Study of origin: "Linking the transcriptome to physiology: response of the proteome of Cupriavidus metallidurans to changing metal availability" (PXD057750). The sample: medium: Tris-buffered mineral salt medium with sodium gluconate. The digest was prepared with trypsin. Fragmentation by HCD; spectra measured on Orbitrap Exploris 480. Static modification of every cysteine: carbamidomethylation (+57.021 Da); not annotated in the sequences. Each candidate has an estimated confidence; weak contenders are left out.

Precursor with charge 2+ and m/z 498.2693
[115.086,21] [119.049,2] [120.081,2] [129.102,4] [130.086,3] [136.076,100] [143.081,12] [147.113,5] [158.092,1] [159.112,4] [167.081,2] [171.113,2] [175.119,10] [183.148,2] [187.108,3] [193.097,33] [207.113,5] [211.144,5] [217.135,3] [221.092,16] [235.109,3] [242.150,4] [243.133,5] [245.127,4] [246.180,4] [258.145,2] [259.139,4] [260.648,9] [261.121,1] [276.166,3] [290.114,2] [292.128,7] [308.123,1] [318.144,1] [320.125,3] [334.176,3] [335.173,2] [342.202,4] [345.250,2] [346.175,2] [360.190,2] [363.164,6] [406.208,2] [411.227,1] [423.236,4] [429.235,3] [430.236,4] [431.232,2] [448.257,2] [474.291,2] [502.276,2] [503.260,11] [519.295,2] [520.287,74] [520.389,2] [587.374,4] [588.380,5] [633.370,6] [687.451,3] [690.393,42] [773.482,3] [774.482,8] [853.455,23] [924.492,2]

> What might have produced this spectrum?
1. AAYGLPFTR (very high, 99%)

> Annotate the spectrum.
a(2): 115.09
imm. F: 120.08
imm. Y: 136.08
b(2): 143.08
y(1)-NH3: 158.09
GL internal: 171.11
y(1): 175.12
LP-CO internal: 183.15
YG-CO internal: 193.10
AY-CO internal: 207.11
LP internal: 211.14
PF-CO internal: 217.14
YG internal: 221.09
AY internal: 235.11
PF internal: 245.13
y(2)-NH3: 259.14
y(4)++: 260.65
y(2): 276.17
AYG internal: 292.13
YGL internal: 334.18
a(4): 335.17
PFT internal: 346.18
b(4): 363.16
y(3)-NH3: 406.21
y(3): 423.24
y(4)-H2O: 502.28
y(4)-NH3: 503.26
y(4): 520.29
y(5): 633.37
y(6): 690.39
y(7): 853.46
y(8): 924.49

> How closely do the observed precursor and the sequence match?
The m/z calculates to 498.2691, so the error is +0.4 ppm.

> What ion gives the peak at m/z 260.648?
Identity of m/z 260.648: y(4)++ - the last 4 residues (PFTR), charge 2+.

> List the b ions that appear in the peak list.
b2 and b4.

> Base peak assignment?
The signal at m/z 136.076 corresponds to imm. Y, namely the immonium ion of tyrosine.